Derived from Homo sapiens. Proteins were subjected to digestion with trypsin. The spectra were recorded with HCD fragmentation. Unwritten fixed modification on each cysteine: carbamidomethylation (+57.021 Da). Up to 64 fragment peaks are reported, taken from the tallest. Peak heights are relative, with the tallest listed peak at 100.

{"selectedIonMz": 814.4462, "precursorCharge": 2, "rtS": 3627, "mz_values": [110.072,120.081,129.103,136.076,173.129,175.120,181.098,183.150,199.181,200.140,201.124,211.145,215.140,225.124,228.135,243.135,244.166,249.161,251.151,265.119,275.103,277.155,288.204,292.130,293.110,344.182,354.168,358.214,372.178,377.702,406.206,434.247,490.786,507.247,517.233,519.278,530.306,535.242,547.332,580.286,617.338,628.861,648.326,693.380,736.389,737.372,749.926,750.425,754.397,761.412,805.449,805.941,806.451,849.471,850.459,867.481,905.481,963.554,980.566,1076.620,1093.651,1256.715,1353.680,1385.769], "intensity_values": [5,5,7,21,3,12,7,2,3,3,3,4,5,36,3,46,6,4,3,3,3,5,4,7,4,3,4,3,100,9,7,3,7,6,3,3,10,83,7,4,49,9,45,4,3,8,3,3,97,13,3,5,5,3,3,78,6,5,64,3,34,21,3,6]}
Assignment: (+42.01)-SLEYLLLHSNQLR
Probability correct: 99%
Modifications: acetylation on the N-terminus | Calculated mass: 1626.8730 Da | Precursor error: +3.0 ppm | Protein's organism: Homo sapiens | Order not fixed by the main ion series: N10-Q11
Matched peaks:
- b3, 372.178
- y6, 754.397
- b4, 535.242
- y7, 867.481
- y8, 980.566
- y5, 617.338
- b2, 243.135
- b5, 648.326
- b2-H2O, 225.124
- y9, 1093.651
- imm. Y, 136.076
- y10, 1256.715
- b6, 761.412
- y1, 175.120
- y4, 530.306
- y10++, 628.861
- y6++, 377.702
- y6-NH3, 737.372
- y9++, 547.332
- y8++, 490.786
- y11, 1385.769
- a4, 507.247
- YL internal, 277.155
- imm. H, 110.072
- prec-NH3++, 805.941
- a2, 215.140
- y2, 288.204
- b3-H2O, 354.168
- YL-CO internal, 249.161
- y11++, 693.380
- y7++, 434.247
- prec-H2O++, 805.449
- b4-H2O, 517.233
- y6-H2O, 736.389
- y7-NH3, 850.459
- y12++ 13C, 750.425
- a3, 344.182
- y9-NH3, 1076.620
- LH internal, 251.151
- y12++, 749.926
- y7-H2O, 849.471